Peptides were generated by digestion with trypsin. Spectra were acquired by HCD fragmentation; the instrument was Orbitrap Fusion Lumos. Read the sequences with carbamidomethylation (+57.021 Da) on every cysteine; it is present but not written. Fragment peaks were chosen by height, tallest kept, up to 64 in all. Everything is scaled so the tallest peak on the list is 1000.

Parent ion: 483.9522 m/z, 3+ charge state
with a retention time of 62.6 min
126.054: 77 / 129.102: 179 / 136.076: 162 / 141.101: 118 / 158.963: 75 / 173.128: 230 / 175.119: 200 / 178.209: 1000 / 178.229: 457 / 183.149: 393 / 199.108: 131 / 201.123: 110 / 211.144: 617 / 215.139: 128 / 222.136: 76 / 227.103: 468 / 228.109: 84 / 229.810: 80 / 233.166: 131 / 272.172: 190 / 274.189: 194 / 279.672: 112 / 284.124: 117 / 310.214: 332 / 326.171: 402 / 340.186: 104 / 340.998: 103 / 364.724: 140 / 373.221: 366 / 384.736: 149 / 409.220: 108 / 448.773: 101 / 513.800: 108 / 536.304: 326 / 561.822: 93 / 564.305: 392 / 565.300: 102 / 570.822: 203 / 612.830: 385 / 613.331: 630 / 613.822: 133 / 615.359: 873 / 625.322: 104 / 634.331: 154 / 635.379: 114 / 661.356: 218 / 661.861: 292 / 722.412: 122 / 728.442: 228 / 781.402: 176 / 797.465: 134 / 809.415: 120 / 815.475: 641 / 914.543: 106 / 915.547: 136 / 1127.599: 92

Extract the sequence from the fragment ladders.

Precursor at m/z 483.9522 and 3+, hence neutral mass 1448.835 Da.

In the y series, reading runs from the C-terminus and begins at water plus a proton (19.018):
y1 175.119: +156.101 = R
y2 272.172: +97.053 = P
y3 373.221: +101.049 = T
y? 615.359: +242.138 = perhaps E + L/I, or K + N (order unknown)
y? 728.442: +113.083 = L/I
y? 815.475: +87.033 = S
y? 914.543: +99.068 = V
The gap from the last y ion to the whole peptide (MH+) is 535.30, which corresponds to an unassigned stretch

b series | from N-terminus | start H+ (1.007):
b2 211.144: +210.137 = perhaps L/I + P (order unknown)
b3 310.214: +99.070 = V
b5 536.304: +226.090 = perhaps E + P (order unknown)
b6 635.379: +99.075 = V
b7 722.412: +87.033 = S

Reading, N- to C-terminus: [210.137 Da]V[226.090 Da]VSL[242.138 Da]TPR (unresolved stretches are given as masses). Read L as L or I.

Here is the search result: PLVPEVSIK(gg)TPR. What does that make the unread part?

PL weighs 210.137, for the gap of 210.137.
PE weighs 226.095, for the gap of 226.090.
K(gg) weighs 242.138, for the gap of 242.138.
The whole peptide comes to 1448.835 Da, against 1448.835 measured.

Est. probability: 0.99
Peak identities: y1 (175.119), y2 (272.172), y3 (373.221), y4 (615.359), y5 (728.442), y5 2+ (364.724), y6 (815.475), y7 (914.543), y9 2+ (570.822), b2 (211.144), b3 (310.214), b5 (536.304), b6 (635.379), b7 (722.412), y6-H2O (797.465), y7-H2O 2+ (448.773), y9-H2O 2+ (561.822), a2 (183.149), VPE internal (326.171)